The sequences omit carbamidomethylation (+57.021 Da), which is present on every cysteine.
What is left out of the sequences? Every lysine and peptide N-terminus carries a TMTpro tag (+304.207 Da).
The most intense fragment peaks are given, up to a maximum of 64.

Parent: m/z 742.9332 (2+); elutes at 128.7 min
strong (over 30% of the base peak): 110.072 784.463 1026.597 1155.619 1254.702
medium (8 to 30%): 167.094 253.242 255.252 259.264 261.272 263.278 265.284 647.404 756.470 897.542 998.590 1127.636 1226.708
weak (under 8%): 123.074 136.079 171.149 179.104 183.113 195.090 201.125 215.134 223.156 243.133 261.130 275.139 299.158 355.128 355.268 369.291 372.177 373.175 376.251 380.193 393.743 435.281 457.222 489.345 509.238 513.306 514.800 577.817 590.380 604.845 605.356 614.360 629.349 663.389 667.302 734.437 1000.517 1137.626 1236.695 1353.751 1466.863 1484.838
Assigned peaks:
376.251	b1
489.345	b2
590.380	b3
647.404	b4
784.463	b5
897.542	b6
1026.597	b7
1155.619	b8
1254.702	b9
1353.751	b10
1137.626	b8-H2O
1236.695	b9-H2O
756.470	a5
998.590	a7
1127.636	a8
1226.708	a9
734.437	parent-NH3(2+)
243.133	int. LE
372.177	int. LEE
380.193	int. HLE
509.238	int. HLEE
110.072	imm H
Ranking:
- ALTGHLEEVVL [very strong]
Calculated monoisotopic mass: 1483.8571 Da; Mass error: -3.5 ppm; Intensity explained: 67%; Bond coverage: 10 of 10; Specificity: one end was not made by the enzyme; Order taken from the database: none

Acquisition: The analysed material came from Cricetulus griseus. The sample: run type: fraction series; strain: CHO-K1 GS; material: cells; extract: tryptic peptides, high pH reversed-phase fraction; fraction: fraction 2. Proteolytic enzyme: trypsin. Mass spectrometer: timsTOF Pro.